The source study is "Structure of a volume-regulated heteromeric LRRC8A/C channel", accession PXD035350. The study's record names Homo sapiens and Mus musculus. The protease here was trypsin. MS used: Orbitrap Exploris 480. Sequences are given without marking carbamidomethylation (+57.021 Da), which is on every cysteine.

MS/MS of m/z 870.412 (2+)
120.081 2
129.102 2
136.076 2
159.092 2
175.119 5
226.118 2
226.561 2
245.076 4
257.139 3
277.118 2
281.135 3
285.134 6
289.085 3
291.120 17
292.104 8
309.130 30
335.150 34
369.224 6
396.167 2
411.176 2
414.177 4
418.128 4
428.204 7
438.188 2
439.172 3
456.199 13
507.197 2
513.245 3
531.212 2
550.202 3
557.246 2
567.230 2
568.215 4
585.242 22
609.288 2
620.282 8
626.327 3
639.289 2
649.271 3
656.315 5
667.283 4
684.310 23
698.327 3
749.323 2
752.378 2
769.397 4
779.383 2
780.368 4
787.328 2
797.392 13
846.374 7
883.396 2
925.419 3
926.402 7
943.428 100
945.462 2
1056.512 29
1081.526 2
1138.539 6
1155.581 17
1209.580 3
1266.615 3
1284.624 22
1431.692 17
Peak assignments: Imm-F = 120.081, y1 = 175.119, internal HF-CO = 257.139, internal FE = 277.118, a3 = 281.135, internal HF = 285.134, b3-H2O = 291.120, b3-NH3 = 292.104, b3 = 309.130, y2 = 335.150, internal HFE-H2O = 396.167, internal HFE = 414.177, a4 = 428.204, b4-H2O = 438.188, b4-NH3 = 439.172, b4 = 456.199, y4 = 507.197, internal HFEV = 513.245, a5 = 557.246, b5-H2O = 567.230, b5-NH3 = 568.215, b5 = 585.242, internal PPELGD = 609.288, y5 = 620.282, a6 = 656.315, b6-NH3 = 667.283, b6 = 684.310, y6 = 749.323, a7 = 769.397, b7-H2O = 779.383, b7-NH3 = 780.368, b7 = 797.392, y7 = 846.374, y8-H2O = 925.419, y8-NH3 = 926.402, y8 = 943.428, y9 = 1056.512, y10 = 1155.581, y11-H2O = 1266.615, y11 = 1284.624, y12 = 1431.692
Leading candidate: GNHFEVLPPELGDCR
Estimated probability: 0.99
Elemental formula: C75H114N22O24S
Calculated mass: 1738.8097 Da
Share of listed intensity explained: 87%
Protein's organism: Mus musculus
Measured neutral mass: 1738.809 Da